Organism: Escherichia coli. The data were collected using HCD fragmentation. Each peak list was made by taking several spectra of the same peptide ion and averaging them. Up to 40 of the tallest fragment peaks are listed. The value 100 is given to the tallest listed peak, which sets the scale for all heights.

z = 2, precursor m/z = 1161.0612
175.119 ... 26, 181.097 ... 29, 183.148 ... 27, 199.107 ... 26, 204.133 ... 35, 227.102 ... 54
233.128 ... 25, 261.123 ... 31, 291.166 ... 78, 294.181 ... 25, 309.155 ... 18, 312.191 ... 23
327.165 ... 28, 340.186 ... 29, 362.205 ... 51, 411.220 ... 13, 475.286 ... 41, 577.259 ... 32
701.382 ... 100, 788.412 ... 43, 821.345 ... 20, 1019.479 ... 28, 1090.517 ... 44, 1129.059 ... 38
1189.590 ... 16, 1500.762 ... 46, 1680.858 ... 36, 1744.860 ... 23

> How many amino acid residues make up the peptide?
22 amino acid residues.

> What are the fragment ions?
{"y2 +GK": 204.133, "y3 +S": 291.166, "y4 +A": 362.205, "y5 +L": 475.286, "y7 +PE": 701.382, "y8 +S": 788.412, "y10 +C[Carbamidomethyl]A": 1019.479, "y11 +A": 1090.517, "y12 +V": 1189.590, "y15 +PLT": 1500.762, "y17 +PM[Oxidation]": 1744.860, "b2 +YP": 261.123, "b5 +TQS": 577.259, "b7 +PM[Oxidation]": 821.345, "y17-CH4SO": 1680.858, "a2": 233.128, "precursor-CH4SO²⁺": 1129.059, "int. PT-H2O": 181.097, "int. PT": 199.107, "int. PE": 227.102, "int. PLT-H2O": 294.181, "int. PTQ-H2O": 309.155, "int. PLT": 312.191, "int. PTQ": 327.165, "int. PEL": 340.186, "int. PELA": 411.220}

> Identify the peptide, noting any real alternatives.
1) YPTQSPM[Oxidation]PLTVAC[Carbamidomethyl]ASPELASGK	99%

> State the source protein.
Ribonuclease E (rne, P21513), residues 820 to 841.